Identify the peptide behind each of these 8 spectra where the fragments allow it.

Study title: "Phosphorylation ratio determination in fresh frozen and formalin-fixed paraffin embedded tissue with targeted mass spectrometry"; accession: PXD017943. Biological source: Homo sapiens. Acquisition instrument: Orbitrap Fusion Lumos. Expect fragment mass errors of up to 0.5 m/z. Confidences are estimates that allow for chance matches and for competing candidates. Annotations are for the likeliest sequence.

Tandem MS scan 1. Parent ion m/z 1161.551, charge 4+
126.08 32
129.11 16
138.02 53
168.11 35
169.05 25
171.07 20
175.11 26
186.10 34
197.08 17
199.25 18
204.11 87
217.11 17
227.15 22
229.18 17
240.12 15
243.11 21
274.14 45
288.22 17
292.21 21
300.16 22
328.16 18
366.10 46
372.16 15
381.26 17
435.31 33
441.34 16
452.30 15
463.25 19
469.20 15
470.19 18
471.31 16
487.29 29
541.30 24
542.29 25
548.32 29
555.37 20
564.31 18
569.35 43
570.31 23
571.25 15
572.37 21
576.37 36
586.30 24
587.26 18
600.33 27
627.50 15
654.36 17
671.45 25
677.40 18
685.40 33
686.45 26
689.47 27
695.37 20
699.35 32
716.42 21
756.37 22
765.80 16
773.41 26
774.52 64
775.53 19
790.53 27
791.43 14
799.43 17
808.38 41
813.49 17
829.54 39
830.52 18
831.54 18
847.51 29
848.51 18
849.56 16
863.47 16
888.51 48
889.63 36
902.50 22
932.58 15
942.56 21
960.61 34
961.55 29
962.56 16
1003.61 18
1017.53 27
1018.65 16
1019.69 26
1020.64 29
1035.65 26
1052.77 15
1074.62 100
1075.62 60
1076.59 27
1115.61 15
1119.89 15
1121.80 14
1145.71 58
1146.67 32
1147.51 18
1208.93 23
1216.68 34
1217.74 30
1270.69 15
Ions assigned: nothing assigned
Leading candidate: no reliable match

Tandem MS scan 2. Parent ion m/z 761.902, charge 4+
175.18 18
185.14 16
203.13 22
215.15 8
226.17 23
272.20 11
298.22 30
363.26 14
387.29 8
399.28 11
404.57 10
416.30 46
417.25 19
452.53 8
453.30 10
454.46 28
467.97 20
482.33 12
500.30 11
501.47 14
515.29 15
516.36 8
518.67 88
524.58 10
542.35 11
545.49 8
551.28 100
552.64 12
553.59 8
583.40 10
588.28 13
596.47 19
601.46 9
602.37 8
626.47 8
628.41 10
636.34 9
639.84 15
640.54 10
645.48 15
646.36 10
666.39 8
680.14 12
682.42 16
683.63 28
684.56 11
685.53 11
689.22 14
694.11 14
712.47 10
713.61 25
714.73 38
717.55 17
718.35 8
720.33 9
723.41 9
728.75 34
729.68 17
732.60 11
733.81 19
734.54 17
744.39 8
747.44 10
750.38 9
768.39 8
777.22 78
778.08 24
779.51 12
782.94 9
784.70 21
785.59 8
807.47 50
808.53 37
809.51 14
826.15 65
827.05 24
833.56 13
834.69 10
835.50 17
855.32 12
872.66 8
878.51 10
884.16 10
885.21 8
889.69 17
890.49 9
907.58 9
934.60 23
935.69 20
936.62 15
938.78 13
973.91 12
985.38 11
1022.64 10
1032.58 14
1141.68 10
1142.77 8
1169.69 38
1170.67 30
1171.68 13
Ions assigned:
y(1) +R 175.18
y(6) 713.61
y(8) +PP 907.58
y(15)(2+) 826.15
y(15)(3+) 551.28
y(17)(2+) +PQ 938.78
y(20)(3+) +PPA 714.73
b(6) 542.35
b(9) +PPA 807.47
b(11)(2+) +PP 501.47
b(13) +PA 1169.69
y(15)-H3PO4(3+) 518.67
b(3)-H2O 226.17
y(14)-H3PO4(2+) or y(13)(2+) 728.75
y(15)-H3PO4(2+) or y(14)(2+) 777.22
b(13) isotope 1170.67
Leading candidate: AATAARPPAPPPAPQPPS[Phospho]PTPSPPRPTLAR
Posterior probability: 0.45
Runners-up: AATAARPPAPPPAPQPPSPTPS[Phospho]PPRPTLAR (confidence 0.35); AATAARPPAPPPAPQPPSPT[Phospho]PSPPRPTLAR (confidence 0.15)
Localization is not certain.

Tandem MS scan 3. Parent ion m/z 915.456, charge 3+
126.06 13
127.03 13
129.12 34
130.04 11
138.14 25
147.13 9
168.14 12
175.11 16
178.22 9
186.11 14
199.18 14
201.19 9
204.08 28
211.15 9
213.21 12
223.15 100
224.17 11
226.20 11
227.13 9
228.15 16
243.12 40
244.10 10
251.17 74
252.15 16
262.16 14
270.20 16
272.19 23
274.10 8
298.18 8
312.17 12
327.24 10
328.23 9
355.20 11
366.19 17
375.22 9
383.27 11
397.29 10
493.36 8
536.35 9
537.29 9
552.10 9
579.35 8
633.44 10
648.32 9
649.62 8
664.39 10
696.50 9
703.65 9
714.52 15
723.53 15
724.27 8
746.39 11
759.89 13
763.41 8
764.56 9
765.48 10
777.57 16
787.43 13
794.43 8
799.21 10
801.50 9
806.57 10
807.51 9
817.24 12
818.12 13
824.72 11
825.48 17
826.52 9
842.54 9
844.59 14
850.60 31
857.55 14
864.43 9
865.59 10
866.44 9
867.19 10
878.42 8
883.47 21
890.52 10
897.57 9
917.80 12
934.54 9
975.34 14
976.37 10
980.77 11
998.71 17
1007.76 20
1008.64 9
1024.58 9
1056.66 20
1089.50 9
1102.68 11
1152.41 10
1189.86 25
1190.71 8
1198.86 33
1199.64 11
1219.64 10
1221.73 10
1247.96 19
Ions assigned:
y(1) +R 175.11
y(2) +H 312.17
y(4) +SH 536.35
y(5) +Q 664.39
y(6) +L 777.57
y(7) +L 890.52
y(9) +PD 1102.68
y(23)(2+) 1247.96
b(2) +HI 251.17
b(6) 633.44
a(2) 223.15
y(23)-H3PO4(2+) or y(22)(2+) 1198.86
Leading candidate: HIPTALPVSGTLSSS[Phospho]NPDLLQSHHR
Posterior probability: 0.20
Runners-up: HIPTALPVSGTLSS[Phospho]SNPDLLQSHHR (confidence 0.20); HIPTALPVSGTLS[Phospho]SSNPDLLQSHHR (confidence 0.20); HIPTALPVS[Phospho]GTLSSSNPDLLQSHHR (confidence 0.20)
Localization is not certain.

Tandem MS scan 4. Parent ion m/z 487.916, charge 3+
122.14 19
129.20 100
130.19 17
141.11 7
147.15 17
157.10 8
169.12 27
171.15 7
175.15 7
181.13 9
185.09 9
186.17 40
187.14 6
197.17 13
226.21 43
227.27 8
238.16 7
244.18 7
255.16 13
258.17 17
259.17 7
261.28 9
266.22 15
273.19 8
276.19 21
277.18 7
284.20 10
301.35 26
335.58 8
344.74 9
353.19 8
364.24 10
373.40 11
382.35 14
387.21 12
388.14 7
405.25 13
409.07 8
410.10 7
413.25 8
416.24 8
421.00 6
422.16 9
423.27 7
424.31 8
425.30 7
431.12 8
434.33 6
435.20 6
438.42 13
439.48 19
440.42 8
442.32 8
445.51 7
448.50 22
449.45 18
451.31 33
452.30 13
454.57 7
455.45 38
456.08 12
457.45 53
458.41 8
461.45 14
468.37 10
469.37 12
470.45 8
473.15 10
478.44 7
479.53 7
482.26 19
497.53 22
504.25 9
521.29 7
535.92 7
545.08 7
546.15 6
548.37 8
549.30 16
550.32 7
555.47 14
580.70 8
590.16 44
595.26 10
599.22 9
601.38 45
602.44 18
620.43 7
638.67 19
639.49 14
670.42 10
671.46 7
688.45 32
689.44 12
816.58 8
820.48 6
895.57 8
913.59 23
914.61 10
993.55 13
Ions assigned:
y(1) +K 147.15
y(2) +E 276.19
y(3) +E 405.25
y(4) +V 504.25
y(5) +P 601.38
y(5)(2+) 301.35
y(6) +S 688.45
y(6)(2+) 344.74
y(7) +K 816.58
y(7)(2+) 409.07
y(8) +P 913.59
y(8)(2+) 457.45
y(10)(2+) +PV 555.47
b(2) +GK 186.17
b(3) +S[Phospho] 353.19
b(5) +PV 549.30
y(1)-H2O 129.20
y(2)-H2O 258.17
y(3)-H2O 387.21
y(8)-H2O 895.57
y(11)-H3PO4(2+) 590.16
b(2)-NH3 169.12
b(3)-H3PO4 255.16
b(5)-H3PO4 451.31
b(6)-H3PO4 548.37
b(8)-H3PO4(2+) 382.35
b(11)-H3PO4(2+) 545.08
b(8)(2+) or b(9)-H3PO4(2+) 431.12
precursor-H3PO4(3+) 455.45
precursor-H2O(3+) 482.26
b(5)-H3PO4 isotope 452.30
b(5) isotope 550.32
y(5) isotope 602.44
y(6) isotope 689.44
y(8) isotope 914.61
Leading candidate: GKS[Phospho]PVPKSPVEEK
Posterior probability: 0.98
PTMs: phosphorylation on S3 | Chemical formula: C61H105N16O23P

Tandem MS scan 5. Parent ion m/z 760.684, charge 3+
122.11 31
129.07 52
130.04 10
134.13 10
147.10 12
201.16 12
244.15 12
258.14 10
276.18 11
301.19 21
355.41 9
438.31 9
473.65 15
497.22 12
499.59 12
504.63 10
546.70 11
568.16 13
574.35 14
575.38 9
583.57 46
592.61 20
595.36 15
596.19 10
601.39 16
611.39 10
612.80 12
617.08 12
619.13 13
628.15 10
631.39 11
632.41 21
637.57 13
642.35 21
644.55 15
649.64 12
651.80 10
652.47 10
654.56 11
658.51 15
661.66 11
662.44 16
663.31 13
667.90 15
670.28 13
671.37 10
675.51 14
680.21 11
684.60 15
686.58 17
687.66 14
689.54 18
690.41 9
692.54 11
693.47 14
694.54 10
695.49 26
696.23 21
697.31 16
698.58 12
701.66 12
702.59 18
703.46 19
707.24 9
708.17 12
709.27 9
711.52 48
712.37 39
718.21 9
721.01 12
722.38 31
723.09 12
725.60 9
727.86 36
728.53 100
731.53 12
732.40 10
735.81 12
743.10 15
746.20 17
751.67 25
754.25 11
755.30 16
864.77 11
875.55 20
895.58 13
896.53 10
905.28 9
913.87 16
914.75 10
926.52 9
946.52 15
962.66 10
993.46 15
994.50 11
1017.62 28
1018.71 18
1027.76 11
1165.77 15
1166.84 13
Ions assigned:
y(1) +K 147.10
y(3) +PG 301.19
y(6) +PDE 642.35
y(12)(2+) 632.41
y(13)(2+) +A 667.90
y(14)(2+) +A 703.46
b(6) 574.35
b(7) +T 675.51
b(9) +AE 875.55
b(9)(2+) 438.31
b(10) +A 946.52
b(11) +A 1017.62
y(1)-H2O 129.07
y(12)-H3PO4(2+) or y(11)(2+) 583.57
precursor-H3PO4(3+) 727.86
Leading candidate: KGEGTTTAEAAPATGS[Phospho]KPDEPGK
Posterior probability: 0.70
Runners-up: KGEGTTTAEAAPAT[Phospho]GSKPDEPGK (confidence 0.25)
Localization is not certain.

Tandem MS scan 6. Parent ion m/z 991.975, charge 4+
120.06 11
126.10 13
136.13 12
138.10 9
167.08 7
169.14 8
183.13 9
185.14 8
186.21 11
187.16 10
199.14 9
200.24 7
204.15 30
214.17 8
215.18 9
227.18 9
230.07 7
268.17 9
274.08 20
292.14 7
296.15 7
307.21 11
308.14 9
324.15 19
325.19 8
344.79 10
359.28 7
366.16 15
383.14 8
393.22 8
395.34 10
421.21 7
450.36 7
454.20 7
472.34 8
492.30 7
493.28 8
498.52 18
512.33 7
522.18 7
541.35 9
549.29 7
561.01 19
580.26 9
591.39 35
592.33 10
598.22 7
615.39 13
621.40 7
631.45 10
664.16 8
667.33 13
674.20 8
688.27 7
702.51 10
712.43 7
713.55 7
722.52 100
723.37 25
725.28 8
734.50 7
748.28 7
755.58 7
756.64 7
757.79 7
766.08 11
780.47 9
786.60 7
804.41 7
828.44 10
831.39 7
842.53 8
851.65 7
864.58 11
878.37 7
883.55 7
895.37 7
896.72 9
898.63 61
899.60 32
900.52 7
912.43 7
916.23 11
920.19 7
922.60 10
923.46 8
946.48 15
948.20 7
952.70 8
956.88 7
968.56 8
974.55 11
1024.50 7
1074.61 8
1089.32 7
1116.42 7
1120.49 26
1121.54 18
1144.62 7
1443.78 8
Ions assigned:
y(2) +C[Carbamidomethyl]K 307.21
y(4) +SV 493.28
y(5) +S 580.26
y(6) +S 667.33
y(7) +L 780.47
y(8) +D 895.37
y(9)(2+) +Q 512.33
y(10) +P 1120.49
y(10)(2+) 561.01
y(13) +PPE 1443.78
y(13)(2+) 722.52
y(14)(2+) +S 766.08
y(17)(2+) +DPT 922.60
b(2) +AP 169.14
b(3) +V 268.17
b(4)(2+) +P 183.13
b(6) +LL 591.39
b(7)(2+) +P 344.79
b(9) +PL 898.63
b(10)(2+) +P 498.52
y(8)-NH3 878.37
b(11)-H2O 1074.61
b(19)-H3PO4(2+) 948.20
b(6) isotope 592.33
b(9) isotope 899.60
y(10) isotope 1121.54
Leading candidate: APVPLLPPLPPPPPEPES[Phospho]SEDPTSPPEPQDLSSSVC[Carbamidomethyl]K
Posterior probability: 0.45
Runners-up: APVPLLPPLPPPPPEPESS[Phospho]EDPTSPPEPQDLSSSVC[Carbamidomethyl]K (confidence 0.35); APVPLLPPLPPPPPEPESSEDPTS[Phospho]PPEPQDLSSSVC[Carbamidomethyl]K (confidence 0.10)
Localization is not certain.

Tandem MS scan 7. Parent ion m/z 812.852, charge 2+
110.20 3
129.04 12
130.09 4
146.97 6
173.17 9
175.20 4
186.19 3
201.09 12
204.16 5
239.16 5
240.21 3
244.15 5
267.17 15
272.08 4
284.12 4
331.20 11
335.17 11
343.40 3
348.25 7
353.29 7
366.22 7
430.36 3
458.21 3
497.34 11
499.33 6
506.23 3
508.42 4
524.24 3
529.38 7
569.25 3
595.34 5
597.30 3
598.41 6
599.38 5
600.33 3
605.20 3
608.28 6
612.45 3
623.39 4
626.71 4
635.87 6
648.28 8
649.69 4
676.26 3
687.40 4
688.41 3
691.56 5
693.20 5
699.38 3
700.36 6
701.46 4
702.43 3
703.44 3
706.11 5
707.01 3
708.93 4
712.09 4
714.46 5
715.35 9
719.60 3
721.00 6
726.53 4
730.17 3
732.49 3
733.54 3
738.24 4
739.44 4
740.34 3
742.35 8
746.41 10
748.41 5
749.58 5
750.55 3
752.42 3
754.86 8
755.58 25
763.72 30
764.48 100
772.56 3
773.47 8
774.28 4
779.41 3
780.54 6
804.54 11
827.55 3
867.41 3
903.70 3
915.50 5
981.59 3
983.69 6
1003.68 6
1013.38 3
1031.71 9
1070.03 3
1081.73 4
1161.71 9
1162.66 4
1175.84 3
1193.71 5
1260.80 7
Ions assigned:
y(1) +R 175.20
y(5) 597.30
b(2) +HE 267.17
b(3) +V 366.22
b(5) +SA 524.24
y(2)-H3PO4 244.15
y(3)-H3PO4 331.20
y(5)-H3PO4 499.33
y(7)-H3PO4 687.40
y(12)-H3PO4 1161.71
b(3)-H2O 348.25
b(5)-H2O 506.23
a(2) 239.16
precursor-H3PO4(2+) 763.72
y(12)-H3PO4 isotope 1162.66
Leading candidate: HEVSASTQSTPASS[Phospho]R
Posterior probability: 0.80
Runners-up: HEVSASTQSTPAS[Phospho]SR (confidence 0.20)
Localization is not certain.

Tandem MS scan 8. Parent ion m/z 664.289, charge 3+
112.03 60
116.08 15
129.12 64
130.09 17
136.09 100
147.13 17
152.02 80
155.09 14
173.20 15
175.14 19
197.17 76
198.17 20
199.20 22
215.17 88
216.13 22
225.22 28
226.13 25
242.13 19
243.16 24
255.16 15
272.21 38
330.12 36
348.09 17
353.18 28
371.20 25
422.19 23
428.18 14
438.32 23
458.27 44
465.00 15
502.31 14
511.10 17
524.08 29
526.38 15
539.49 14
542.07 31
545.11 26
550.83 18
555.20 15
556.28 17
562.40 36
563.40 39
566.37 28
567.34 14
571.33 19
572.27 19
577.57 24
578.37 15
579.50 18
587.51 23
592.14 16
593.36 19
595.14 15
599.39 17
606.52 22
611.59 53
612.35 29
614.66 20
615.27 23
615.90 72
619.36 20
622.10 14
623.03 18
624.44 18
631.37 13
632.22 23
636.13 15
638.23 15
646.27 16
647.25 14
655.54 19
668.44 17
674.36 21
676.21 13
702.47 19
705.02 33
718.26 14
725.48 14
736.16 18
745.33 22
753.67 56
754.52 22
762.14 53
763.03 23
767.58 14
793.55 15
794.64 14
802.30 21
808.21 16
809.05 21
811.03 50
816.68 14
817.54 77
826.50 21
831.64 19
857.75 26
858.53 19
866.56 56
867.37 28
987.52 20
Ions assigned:
y(1) +R 175.14
y(2) +P 272.21
y(4) +SV 458.27
y(5) +E 587.51
y(6) +S 674.36
y(10)(2+) 611.59
y(11)(2+) +L 668.44
y(12)(2+) +N 725.48
y(13)(2+) +G 753.67
b(2) +EI 243.16
b(5) +QNG 542.07
b(13)(2+) 767.58
y(13)-H3PO4(2+) 705.02
a(2) 215.17
b(3)-H2O or y(3)-H2O 353.18
y(3) or b(3) 371.20
b(14)-H3PO4(2+) or y(14)-H3PO4(2+) 762.14
y(14)(2+) or b(14)(2+) 811.03
Leading candidate: EIQNGNLHES[Phospho]DSESVPR
Posterior probability: 0.80
Runners-up: EIQNGNLHESDS[Phospho]ESVPR (confidence 0.20)
Localization is not certain.